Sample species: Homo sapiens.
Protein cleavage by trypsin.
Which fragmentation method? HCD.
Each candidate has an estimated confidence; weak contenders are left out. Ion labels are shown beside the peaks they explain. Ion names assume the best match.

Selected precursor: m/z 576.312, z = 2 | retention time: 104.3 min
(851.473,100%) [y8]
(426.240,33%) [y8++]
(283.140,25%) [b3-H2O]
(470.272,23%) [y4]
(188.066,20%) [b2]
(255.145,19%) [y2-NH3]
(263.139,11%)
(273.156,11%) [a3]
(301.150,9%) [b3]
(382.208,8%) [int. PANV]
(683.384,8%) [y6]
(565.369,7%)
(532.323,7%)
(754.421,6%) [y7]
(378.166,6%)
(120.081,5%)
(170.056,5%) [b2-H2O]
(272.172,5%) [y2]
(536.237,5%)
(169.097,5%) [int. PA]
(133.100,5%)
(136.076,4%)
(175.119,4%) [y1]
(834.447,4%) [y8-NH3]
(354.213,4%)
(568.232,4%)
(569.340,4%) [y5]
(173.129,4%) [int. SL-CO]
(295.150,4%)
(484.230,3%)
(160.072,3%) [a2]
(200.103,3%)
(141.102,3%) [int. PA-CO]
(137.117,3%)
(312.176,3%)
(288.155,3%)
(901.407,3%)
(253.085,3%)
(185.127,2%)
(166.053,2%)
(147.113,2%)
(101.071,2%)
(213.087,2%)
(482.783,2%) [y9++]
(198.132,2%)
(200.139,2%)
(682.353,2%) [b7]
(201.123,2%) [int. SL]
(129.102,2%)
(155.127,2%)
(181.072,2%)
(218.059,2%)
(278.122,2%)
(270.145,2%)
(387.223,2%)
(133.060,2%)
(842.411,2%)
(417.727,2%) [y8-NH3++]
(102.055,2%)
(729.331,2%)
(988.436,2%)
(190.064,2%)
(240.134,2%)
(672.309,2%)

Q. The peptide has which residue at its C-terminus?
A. The residue is arginine (R).

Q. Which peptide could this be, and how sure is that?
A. [+43.0058]-GSLPANVPTPR
Probability correct: 0.99

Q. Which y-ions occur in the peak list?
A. y1, y2, y4, y5, y6, y7, y8 and y9.

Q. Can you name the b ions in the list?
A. b2, b3 and b7.